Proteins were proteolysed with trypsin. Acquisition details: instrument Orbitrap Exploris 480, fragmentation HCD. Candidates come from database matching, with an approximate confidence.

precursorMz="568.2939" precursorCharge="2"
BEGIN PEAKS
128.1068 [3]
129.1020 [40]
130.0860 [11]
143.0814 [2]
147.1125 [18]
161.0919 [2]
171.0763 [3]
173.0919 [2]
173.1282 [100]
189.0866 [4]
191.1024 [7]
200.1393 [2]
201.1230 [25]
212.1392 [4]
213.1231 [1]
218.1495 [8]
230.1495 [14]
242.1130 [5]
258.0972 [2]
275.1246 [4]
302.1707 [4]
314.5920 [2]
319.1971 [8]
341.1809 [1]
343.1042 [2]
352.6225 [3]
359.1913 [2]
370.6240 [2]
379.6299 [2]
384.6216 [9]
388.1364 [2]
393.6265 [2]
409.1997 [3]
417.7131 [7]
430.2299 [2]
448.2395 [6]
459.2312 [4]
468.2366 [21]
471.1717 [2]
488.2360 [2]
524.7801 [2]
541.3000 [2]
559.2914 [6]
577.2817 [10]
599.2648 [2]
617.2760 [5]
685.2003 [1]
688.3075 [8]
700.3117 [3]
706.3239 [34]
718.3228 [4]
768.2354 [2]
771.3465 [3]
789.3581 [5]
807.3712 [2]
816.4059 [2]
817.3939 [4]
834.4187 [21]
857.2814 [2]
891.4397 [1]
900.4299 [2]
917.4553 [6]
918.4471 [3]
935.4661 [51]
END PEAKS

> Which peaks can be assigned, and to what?
129.10 -> y1-H2O, 130.09 -> y1-NH3, 147.11 -> y1, 173.09 -> internal TA, 173.13 -> a2, 200.14 -> y2-H2O, 201.12 -> b2, 212.14 -> internal TK-H2O, 218.15 -> y2, 230.15 -> internal TK, 302.17 -> b3, 319.20 -> y3, 341.18 -> internal TKE-H2O, 359.19 -> internal TKE, 388.14 -> internal EEE, 409.20 -> b7++, 417.71 -> y7++, 430.23 -> y4-H2O, 448.24 -> y4, 459.23 -> y8-H2O++, 468.24 -> y8++, 488.24 -> internal TKEE, 524.78 -> y9++, 541.30 -> b5-H2O, 559.29 -> prec-H2O++, 577.28 -> y5, 688.31 -> y6-H2O, 706.32 -> y6, 816.41 -> y7-H2O, 817.39 -> b7, 834.42 -> y7, 900.43 -> b8-H2O, 917.46 -> y8-H2O, 918.45 -> b8, 935.47 -> y8

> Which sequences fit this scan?
1. SITKEEETAK | almost certain

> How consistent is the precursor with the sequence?
Compared with the calculated m/z (568.2957), the error amounts to -3.2 ppm.